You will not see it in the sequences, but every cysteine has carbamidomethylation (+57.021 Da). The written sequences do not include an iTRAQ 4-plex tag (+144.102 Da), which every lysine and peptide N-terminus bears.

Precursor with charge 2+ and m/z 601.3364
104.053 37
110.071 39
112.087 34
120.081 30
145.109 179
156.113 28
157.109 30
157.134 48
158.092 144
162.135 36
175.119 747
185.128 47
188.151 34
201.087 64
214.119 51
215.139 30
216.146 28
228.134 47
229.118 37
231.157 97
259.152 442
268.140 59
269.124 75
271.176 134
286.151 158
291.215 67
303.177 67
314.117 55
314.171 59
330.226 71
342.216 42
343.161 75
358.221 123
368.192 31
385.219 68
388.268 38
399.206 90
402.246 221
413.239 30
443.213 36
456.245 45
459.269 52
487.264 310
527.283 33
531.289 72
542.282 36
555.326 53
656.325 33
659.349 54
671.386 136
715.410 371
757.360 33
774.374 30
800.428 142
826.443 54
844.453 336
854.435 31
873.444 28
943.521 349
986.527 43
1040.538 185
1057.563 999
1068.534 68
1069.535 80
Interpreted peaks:
175.12  y_1 +R
303.18  y_2 +Q
402.25  y_3 +V
531.29  y_4 +E
715.41  y_6 +LA
844.45  y_7 +E
943.52  y_8 +V
259.15  b_1 +N
358.22  b_2 +V
487.26  b_3 +E
671.39  b_5 +LA
800.43  b_6 +E
157.11  y_1-H2O
158.09  y_1-NH3
286.15  y_2-NH3
385.22  y_3-NH3
826.44  y_7-H2O
231.16  a_1
330.23  a_2
459.27  a_3
157.13  internal LA-CO
185.13  internal LA
201.09  internal AE
228.13  internal VQ
229.12  internal VE
314.17  internal ELA
413.24  internal VELA
443.21  internal ELAE
112.09  imm(R-NH3)
145.11  intact tag
Best hit: NVELAEVQR
Estimated probability: 0.99
Modifications: only the fixed ones
Monoisotopic mass: 1200.6584 Da
Cleavages seen: 7 of 8
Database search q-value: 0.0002
Neutral mass: 1200.658 Da

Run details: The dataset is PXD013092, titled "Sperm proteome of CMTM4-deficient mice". Organism(s): Mus musculus. Peptides were produced with trypsin as the protease. Spectrometer: Q Exactive.